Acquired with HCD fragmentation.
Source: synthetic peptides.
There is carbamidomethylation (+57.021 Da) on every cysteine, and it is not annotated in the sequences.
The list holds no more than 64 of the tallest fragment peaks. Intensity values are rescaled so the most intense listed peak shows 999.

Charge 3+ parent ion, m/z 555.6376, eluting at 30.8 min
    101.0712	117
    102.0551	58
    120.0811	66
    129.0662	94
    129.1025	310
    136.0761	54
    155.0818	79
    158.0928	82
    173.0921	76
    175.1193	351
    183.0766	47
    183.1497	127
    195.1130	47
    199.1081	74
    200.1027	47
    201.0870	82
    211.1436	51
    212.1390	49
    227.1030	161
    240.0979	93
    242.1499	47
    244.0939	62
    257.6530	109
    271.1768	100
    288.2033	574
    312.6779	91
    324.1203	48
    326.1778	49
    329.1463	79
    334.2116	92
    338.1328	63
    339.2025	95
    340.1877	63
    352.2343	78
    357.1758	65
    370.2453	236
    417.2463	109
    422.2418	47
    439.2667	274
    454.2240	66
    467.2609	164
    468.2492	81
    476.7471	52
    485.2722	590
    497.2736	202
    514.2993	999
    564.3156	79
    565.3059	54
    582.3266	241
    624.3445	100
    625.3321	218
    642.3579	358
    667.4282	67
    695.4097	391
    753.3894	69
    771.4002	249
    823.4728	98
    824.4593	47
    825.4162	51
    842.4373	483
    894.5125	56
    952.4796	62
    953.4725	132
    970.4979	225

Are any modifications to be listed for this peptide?
None to report.

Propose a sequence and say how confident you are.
{"KLQDPIQAEQPELR": "99%"}

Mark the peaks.
101.07	imm(Q)
102.06	imm(E)
158.09	y1-17
173.09	int. AE-28
175.12	y1
183.08	int. AE-18
183.15	int. PI-28
199.11	int. PE-28
200.10	int. QA
201.09	int. AE
211.14	int. PI
227.10	int. PE
242.15	int. LQ
244.09	int. QD
257.65	y4^2+
271.18	y2-17
288.20	y2
312.68	y5-18^2+
329.15	int. QAE
339.20	b6-18^2+
340.19	int. PEL
352.23	b3-18
357.18	int. LQD
370.25	b3
417.25	y3
467.26	b4-18
468.25	b4-17
476.75	y8-18^2+
485.27	b4
497.27	y4-17
514.30	y4
564.32	b5-18
582.33	b5
624.34	y5-18
625.33	y5-17
642.36	y5
695.41	b6
753.39	y6-18
771.40	y6
823.47	b7
825.42	y7-17
842.44	y7
894.51	b8
952.48	y8-18
953.47	y8-17
970.50	y8